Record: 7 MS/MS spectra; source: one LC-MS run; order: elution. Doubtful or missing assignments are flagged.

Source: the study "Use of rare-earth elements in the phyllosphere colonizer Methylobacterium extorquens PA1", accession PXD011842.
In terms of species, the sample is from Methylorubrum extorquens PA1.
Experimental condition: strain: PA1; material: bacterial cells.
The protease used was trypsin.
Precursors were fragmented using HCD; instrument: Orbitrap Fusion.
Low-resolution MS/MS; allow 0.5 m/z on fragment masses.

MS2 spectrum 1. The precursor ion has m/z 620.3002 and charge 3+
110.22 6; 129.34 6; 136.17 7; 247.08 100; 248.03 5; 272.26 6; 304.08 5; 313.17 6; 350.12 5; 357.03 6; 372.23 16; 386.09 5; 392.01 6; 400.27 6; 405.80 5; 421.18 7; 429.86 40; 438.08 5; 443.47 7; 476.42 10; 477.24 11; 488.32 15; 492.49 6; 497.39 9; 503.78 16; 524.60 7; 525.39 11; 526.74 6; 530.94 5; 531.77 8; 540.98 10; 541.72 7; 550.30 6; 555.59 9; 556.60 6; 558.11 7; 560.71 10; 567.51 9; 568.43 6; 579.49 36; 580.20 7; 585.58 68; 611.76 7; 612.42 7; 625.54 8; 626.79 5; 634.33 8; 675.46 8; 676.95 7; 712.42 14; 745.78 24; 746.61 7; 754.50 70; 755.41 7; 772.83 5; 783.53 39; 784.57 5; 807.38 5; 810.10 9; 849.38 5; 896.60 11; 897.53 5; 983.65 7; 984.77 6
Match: unassigned
Measured neutral mass: 1857.879 Da

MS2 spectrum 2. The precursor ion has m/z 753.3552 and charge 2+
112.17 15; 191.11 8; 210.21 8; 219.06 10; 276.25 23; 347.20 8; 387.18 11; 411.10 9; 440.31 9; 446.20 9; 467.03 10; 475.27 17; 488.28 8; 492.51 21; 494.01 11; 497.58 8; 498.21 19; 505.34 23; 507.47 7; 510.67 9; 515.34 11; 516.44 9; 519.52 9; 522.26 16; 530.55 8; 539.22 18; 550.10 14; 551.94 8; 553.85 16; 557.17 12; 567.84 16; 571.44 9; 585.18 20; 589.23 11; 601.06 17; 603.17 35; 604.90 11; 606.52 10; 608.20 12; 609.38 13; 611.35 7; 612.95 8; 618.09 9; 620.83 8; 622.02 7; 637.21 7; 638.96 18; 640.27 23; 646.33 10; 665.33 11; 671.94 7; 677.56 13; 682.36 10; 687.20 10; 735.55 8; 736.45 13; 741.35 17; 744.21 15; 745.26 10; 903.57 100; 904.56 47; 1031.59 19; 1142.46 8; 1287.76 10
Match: no reliable match
Measured neutral mass: 1504.696 Da

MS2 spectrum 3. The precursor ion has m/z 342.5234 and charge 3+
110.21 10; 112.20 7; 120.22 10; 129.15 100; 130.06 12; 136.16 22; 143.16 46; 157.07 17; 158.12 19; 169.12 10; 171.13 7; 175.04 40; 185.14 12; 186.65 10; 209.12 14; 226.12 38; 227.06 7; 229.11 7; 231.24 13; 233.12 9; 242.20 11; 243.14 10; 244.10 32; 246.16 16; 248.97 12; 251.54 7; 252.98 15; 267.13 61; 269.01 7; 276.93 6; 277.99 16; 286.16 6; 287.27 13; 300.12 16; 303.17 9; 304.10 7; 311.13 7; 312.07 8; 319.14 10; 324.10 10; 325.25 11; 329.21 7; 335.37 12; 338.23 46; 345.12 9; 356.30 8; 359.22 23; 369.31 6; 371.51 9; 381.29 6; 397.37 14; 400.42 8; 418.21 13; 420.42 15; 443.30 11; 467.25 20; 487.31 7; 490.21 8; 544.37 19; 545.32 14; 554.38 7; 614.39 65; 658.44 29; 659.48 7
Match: none found
Measured neutral mass: 1024.548 Da

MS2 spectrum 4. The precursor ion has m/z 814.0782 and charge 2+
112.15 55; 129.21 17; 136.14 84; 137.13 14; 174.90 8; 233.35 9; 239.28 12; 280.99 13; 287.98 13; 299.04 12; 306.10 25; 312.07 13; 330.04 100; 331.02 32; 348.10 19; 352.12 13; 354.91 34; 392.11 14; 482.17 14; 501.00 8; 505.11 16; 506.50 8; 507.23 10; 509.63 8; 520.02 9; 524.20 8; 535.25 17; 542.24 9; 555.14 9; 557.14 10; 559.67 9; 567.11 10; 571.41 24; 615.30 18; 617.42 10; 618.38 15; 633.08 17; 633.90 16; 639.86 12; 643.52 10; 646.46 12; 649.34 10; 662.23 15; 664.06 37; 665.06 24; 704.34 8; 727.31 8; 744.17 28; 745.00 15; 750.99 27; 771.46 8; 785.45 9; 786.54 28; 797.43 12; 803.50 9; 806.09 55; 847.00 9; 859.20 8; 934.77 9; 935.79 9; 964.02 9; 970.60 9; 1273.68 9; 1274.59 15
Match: none found
Measured neutral mass: 1626.142 Da

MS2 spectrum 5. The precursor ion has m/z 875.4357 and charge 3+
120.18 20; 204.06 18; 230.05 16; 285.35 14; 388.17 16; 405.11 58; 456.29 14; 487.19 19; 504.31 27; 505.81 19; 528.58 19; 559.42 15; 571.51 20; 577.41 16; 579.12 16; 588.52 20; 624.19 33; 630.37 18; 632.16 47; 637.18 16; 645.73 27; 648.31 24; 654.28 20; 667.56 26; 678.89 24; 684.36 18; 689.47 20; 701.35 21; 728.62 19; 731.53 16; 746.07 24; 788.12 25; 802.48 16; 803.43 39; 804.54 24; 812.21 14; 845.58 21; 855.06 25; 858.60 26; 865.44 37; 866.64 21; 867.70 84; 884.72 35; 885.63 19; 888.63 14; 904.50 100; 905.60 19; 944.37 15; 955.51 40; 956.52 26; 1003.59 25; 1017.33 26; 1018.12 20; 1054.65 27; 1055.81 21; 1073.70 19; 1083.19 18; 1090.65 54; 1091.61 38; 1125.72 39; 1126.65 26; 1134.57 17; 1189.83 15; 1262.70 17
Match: no reliable match
Measured neutral mass: 2623.285 Da

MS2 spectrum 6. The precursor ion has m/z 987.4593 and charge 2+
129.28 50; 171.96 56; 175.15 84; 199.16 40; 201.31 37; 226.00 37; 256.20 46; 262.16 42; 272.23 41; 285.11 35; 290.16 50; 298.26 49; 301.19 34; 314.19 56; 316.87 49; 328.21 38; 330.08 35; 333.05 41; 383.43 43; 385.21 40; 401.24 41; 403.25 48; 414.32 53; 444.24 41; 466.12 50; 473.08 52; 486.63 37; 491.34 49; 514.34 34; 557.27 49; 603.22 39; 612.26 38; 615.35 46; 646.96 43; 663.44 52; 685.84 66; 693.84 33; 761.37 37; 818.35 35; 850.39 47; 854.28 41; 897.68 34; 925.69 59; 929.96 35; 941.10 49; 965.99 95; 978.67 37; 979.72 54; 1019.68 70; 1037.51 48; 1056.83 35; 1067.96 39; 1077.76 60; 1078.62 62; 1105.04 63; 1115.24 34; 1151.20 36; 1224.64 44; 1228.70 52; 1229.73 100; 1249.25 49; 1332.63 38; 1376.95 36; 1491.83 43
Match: unassigned
Measured neutral mass: 1972.904 Da

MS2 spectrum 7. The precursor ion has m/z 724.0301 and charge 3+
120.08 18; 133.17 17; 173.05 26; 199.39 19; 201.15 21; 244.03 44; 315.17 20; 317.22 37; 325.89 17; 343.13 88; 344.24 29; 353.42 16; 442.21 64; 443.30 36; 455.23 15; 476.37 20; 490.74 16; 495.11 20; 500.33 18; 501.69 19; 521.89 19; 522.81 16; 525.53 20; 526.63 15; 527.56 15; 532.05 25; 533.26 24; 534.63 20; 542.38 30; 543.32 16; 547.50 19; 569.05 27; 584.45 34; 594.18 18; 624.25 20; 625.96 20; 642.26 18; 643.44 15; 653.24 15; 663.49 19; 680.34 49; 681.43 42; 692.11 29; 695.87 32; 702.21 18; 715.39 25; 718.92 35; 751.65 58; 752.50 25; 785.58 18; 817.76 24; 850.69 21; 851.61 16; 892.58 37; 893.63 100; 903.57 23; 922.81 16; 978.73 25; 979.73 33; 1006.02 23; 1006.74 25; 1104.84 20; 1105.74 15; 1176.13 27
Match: EMTEFGLLAEAGAVAFTDGLK (confidence 90%)
Modified residues: none
Matched intensity: 17%
Bonds covered: 6 of 20
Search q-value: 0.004
Measured neutral mass: 2169.068 Da
Assignments: {"y7": 751.65, "y6": 680.34, "y3": 317.22, "y10": 978.73, "y7 M+1": 752.50, "y9-H2O or b8-H2O": 903.57, "y8": 850.69, "y11²⁺": 525.53, "y6-NH3": 663.49, "F immonium": 120.08}